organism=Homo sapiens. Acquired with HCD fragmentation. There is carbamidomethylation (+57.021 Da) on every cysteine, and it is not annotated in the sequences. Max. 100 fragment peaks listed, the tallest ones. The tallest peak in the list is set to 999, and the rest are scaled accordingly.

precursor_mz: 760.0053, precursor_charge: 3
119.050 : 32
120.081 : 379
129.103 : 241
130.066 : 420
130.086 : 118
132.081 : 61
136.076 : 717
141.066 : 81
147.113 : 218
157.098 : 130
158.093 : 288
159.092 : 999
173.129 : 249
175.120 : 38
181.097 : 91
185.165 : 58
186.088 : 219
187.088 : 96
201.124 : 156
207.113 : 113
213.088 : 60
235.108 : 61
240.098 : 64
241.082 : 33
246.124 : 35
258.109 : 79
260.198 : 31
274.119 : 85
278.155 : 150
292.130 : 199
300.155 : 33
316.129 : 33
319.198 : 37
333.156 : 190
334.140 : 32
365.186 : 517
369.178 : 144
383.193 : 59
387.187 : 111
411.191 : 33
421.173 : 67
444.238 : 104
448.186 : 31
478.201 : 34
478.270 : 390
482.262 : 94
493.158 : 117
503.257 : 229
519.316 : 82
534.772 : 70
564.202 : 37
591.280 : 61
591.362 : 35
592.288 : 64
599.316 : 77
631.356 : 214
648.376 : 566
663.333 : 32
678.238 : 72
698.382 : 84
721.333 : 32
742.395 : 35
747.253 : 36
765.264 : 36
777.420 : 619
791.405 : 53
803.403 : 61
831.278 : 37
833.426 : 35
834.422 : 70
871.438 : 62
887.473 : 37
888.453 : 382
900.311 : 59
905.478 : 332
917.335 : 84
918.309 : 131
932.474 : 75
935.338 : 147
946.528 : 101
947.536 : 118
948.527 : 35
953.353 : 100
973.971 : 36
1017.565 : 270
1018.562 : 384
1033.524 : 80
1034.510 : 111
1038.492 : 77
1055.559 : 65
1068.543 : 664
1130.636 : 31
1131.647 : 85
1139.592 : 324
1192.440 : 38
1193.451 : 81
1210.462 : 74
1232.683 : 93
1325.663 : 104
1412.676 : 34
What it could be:
* NAFDDDSTSWAYQEGILSMK [99%]
Modifications: none
Elemental formula: C99H144N24O36S
Theoretical neutral mass: 2276.9896 Da
Mass error: +2.0 ppm
Explained intensity: 66%
Bonds covered: 14 of 19
From protein: Raftlin-2 (RFTN2, Q52LD8)
Taxon: Homo sapiens
Precursor neutral mass: 2276.994 Da
Order not fixed by the main ion series: N1-A2, T8-S9, W10-A11, G15-I16
What each peak is: immonium F 120.081, y1-H2O 129.103, y1-NH3 130.086, immonium Y 136.076, y1 147.113, a2 158.093, immonium W 159.092, int LS-CO 173.129, b2 186.088, int LS 201.124, int AY-CO 207.113, int AY 235.108, int QE-H2O 240.098, int SW-CO 246.124, int QE 258.109, int SW 274.119, y2 278.155, int YQ 292.130, int EGI 300.155, b3-NH3 316.129, b3 333.156, int AFD 334.140, y3 365.186, int YQE 421.173, y8-H2O++ 444.238, b4 448.186, y4 478.270, int FDDD 493.158, y9++ 534.772, y6-NH3 631.356, y6 648.376, y11++ 663.333, b6 678.238, b7-H2O 747.253, b7 765.264, y7 777.420, y8-H2O 887.473, y8-NH3 888.453, y8 905.478, b9-H2O 935.338, b9 953.353, y9 1068.543, b11-NH3 1193.451, b11 1210.462, y11 1325.663